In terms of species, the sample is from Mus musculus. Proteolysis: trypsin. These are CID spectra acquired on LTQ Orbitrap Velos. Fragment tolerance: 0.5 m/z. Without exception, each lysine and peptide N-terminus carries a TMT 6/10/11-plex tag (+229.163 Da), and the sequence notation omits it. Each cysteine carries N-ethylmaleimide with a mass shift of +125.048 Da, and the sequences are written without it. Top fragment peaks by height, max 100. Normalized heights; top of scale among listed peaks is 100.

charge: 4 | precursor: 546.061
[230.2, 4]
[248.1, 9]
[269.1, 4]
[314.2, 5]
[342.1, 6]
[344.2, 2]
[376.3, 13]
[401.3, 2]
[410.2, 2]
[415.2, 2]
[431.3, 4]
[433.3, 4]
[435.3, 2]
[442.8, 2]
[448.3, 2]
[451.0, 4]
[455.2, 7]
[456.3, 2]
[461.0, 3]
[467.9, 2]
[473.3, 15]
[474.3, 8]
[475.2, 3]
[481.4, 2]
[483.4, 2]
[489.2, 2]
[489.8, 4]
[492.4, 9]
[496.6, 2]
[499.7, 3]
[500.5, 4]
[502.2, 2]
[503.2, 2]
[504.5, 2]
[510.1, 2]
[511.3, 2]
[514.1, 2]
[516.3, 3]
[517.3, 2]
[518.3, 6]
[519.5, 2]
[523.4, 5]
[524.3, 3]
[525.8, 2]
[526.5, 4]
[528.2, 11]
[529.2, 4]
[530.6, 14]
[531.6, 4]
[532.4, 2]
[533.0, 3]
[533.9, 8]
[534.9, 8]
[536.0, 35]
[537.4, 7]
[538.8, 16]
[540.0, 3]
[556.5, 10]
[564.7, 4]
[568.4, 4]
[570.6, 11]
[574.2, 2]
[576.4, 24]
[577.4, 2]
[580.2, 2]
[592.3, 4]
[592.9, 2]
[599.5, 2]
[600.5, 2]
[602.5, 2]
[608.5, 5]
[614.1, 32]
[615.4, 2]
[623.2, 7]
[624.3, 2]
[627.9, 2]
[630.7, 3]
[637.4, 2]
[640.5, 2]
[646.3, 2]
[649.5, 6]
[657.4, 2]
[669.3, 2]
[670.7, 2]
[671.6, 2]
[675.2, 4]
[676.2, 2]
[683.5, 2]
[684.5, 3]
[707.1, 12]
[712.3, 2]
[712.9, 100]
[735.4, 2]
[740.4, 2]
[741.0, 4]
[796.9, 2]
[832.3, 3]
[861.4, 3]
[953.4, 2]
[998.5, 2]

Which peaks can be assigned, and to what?
376.3 [y1], 473.3 [y2], 492.4 [y7++], 536.0 [y8++], 556.5 [b7++]

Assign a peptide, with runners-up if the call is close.
CILLSNLSNTSHAPK (prob. 99%)

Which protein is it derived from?
Fatty acid synthase (Fasn, P19096), residues 1464 to 1478.

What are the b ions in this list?
b7.